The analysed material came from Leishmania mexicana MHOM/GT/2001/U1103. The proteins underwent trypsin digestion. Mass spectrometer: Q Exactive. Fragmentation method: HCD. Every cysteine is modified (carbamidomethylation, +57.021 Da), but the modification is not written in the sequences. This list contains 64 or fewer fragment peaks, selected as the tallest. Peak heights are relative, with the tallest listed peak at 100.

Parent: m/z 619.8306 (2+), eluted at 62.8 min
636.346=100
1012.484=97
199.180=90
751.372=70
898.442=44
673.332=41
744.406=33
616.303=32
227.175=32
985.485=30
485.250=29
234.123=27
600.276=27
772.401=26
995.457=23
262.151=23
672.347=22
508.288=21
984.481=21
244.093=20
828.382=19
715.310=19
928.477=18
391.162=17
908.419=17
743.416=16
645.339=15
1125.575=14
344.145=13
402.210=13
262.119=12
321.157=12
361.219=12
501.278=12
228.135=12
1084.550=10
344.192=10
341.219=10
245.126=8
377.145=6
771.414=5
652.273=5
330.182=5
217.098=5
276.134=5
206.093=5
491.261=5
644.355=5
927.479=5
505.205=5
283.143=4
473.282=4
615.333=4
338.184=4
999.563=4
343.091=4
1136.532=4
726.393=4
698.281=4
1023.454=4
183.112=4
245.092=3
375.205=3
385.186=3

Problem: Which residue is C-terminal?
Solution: Arginine (R)

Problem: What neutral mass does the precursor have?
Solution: By the relation M = (m/z − 1.00728) × 2, M is 1237.647 Da.

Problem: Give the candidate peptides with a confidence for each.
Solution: LLNFDQFVSR 99%

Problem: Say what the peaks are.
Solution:
- 636.346: y5
- 1012.484: y8
- 199.180: a2
- 751.372: y6
- 898.442: y7
- 227.175: b2
- 234.123: internal-NF-CO
- 995.457: y8-NH3
- 262.151: y2
- 508.288: y4
- 244.093: internal-DQ
- 391.162: internal-FDQ
- 1125.575: y9
- 262.119: internal-NF
- 361.219: y3
- 228.135: internal-LN
- 344.192: y3-NH3
- 341.219: b3
- 245.126: y2-NH3
- 377.145: internal-NFD
- 276.134: internal-QF
- 491.261: y4-NH3
- 505.205: internal-NFDQ
- 375.205: internal-LNF

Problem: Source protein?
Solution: Proteasome regulatory non-ATP-ase subunit,putative (LMXM_19_1120, E9AS63), residues 245 to 254.

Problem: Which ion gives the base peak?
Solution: The peak at m/z 636.346 is y5: the last 5 residues (QFVSR), charge 1+.